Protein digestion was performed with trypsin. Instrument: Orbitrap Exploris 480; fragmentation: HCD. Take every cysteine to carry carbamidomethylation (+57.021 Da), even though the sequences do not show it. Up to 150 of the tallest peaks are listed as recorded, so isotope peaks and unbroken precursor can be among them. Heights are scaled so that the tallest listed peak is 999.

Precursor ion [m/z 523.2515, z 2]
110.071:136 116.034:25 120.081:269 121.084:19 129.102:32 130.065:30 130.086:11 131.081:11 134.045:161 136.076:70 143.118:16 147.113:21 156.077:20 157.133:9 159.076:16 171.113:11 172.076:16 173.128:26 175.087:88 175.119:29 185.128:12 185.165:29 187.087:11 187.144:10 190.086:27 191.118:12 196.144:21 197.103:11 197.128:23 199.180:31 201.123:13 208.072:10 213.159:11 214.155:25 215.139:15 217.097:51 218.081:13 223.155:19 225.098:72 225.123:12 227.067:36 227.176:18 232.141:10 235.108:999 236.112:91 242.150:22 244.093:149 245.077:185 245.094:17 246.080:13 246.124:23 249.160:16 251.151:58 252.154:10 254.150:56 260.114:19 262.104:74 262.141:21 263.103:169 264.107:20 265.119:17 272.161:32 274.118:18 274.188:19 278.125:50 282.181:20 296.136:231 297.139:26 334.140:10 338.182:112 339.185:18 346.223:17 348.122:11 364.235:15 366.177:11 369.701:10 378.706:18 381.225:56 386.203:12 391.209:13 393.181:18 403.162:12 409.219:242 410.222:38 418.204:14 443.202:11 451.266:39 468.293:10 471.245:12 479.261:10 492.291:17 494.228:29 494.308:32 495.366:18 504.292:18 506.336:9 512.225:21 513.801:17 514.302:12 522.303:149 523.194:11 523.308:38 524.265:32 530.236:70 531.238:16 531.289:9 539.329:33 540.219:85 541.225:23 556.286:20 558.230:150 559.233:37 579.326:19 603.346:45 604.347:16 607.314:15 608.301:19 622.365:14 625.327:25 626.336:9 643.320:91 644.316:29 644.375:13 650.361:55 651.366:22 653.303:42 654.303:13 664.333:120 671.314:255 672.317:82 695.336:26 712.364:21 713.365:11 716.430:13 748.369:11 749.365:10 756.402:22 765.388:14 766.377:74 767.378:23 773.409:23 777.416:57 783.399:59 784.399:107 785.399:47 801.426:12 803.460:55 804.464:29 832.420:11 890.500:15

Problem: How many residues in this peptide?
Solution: Peptide length = 9 residues.

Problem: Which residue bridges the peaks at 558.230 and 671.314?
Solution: The gap comes to 113.084. The residue that fits is leucine or isoleucine (L/I), residue mass 113.084.

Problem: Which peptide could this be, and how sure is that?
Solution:
- DFASHLLQD (firm, 99%)

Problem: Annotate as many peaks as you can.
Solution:
235.108,a2
120.081,F immonium
671.314,b6
409.219,internal-ASHL
296.136,internal-ASH
245.077,y2-NH3
263.103,b2
134.045,y1
558.230,b5
244.093,y2-H2O
110.071,H immonium
338.182,internal-SHL
784.399,b7
236.112,a2 isotope
643.320,a6
540.219,b5-H2O
672.317,b6 isotope
262.104,y2
225.098,internal-SH
530.236,a5
783.399,y7
251.151,internal-HL
278.125,internal-ASH-H2O
785.399,b7 isotope
653.303,b6-H2O
451.266,internal-SHLL
410.222,internal-ASHL isotope
559.233,b5 isotope
199.180,internal-LL-CO
297.139,internal-ASH isotope
695.336,y6-NH3
214.155,internal-LQ-CO
625.327,y5
116.034,y1-H2O
541.225,b5-H2O isotope
756.402,a7
242.150,internal-LQ
712.364,y6
264.107,b2 isotope
223.155,internal-HL-CO
608.301,y5-NH3
121.084,F immonium isotope
339.185,internal-SHL isotope
227.176,internal-LL
492.291,internal-HLLQ
245.094,y2-H2O isotope
159.076,internal-AS
531.238,a5 isotope
607.314,y5-H2O
364.235,internal-HLL
765.388,y7-H2O
246.080,y2-NH3 isotope
654.303,b6-H2O isotope
471.245,y4-NH3
403.162,b4-H2O
713.365,y6 isotope
443.202,internal-FASH
131.081,internal-AS-CO
197.103,internal-SH-CO
252.154,internal-HL isotope
334.140,b3
626.336,y5 isotope

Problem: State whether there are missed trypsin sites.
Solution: No, none.

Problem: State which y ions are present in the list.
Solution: y1, y2, y5, y6 and y7.

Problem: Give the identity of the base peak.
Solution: The ion a2 accounts for m/z 235.108: the first 2 residues (DF), charge 1+, minus CO.